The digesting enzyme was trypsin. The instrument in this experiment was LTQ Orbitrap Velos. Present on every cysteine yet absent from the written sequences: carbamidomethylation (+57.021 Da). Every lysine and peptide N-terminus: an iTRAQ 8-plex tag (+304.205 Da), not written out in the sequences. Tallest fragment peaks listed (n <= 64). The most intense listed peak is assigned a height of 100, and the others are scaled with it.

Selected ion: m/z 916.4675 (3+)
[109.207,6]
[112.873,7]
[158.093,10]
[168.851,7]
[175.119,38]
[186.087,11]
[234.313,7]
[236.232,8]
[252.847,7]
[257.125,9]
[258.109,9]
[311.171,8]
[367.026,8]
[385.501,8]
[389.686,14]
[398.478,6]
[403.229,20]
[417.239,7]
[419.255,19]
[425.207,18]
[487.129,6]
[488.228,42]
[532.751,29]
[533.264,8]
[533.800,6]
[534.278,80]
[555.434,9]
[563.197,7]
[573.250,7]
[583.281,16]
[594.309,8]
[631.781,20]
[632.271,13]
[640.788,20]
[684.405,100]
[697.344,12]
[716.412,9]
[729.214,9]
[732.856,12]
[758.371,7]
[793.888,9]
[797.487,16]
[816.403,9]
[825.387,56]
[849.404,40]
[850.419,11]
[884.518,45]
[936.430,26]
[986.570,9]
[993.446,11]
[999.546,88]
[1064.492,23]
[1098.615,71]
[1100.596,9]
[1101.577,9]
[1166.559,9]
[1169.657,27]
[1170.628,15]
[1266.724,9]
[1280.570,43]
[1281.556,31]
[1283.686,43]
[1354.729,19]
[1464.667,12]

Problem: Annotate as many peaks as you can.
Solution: 175.119 is y(1) +R; 403.229 is y(3) +LD; 684.405 is y(6) +PAL; 797.487 is y(7) +L; 884.518 is y(8) +S; 999.546 is y(9) +D; 1098.615 is y(10) +V; 1169.657 is y(11) +A; 1283.686 is y(12) +N; 1354.729 is y(13) +A; 419.255 is b(1) +N; 534.278 is b(2) +D; 849.404 is b(5) +PM(+15.99)A; 936.430 is b(6) +S; 993.446 is b(7) +G; 1064.492 is b(8) +A; 1280.570 is b(10) +TD; 158.093 is y(1)-NH3; 186.087 is internal AN; 257.125 is internal ANA

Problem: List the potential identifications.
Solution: NDPM(+15.99)ASGATDLANAVDSLPALLDR (very high)

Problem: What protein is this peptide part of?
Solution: Sec1-like protein (PTTT1_LOCUS5415, A0A8J9SEQ2), residues 137 to 160.

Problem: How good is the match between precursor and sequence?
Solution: The error is +2.1 ppm relative to the theoretical m/z of 916.4656.

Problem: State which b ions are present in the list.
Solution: b1, b2, b5, b6, b7, b8 and b10.